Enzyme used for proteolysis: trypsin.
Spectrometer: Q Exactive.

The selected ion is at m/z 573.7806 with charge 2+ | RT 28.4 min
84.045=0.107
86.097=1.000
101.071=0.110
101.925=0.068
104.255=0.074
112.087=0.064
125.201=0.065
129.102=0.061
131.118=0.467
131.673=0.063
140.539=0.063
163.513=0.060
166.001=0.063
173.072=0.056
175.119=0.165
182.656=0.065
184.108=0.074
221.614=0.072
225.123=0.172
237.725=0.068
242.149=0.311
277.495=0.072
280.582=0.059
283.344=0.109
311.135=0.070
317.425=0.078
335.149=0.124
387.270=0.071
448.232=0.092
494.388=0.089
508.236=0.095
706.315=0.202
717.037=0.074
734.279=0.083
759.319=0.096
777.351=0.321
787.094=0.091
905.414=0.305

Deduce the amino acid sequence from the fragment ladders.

The neutral mass is 1145.547 Da for the 2+ precursor at m/z 573.7806.

The y ions, taken from the C-terminus, build up from water plus a proton (19.018):
y1 175.119: +156.101 = R
y2 335.149: +160.030 = C(+57.02)
y3 448.232: +113.083 = L/I
y5 706.315: +258.083 = perhaps E + E
y6 777.351: +71.036 = A
y7 905.414: +128.063 = Q
Remainder from the last y ion to MH+: 241.14 = a gap consistent with L/I + Q

Partial sequence: [241.14 Da]QA[258.083 Da]LC(+57.02)R. L is written for L/I.

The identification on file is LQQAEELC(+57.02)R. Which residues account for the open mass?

241.14: LQ, 241.143 by calculation
258.083: EE, 258.085 by calculation
Calculated mass 1145.550 Da; observed 1145.547 Da.

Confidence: confident, 99%
What each peak is:
| m/z | ion |
|---|---|
| 175.119 | y(1) |
| 335.149 | y(2) |
| 448.232 | y(3) |
| 706.315 | y(5) |
| 777.351 | y(6) |
| 905.414 | y(7) |
| 242.149 | b(2) |
| 508.236 | y(8)-H2O(2+) |
| 225.123 | b(2)-NH3 |
| 84.045 | Imm-E-H2O |
| 86.097 | Imm-L/I |
| 101.071 | Imm-Q |
| 112.087 | Imm-R-NH3 |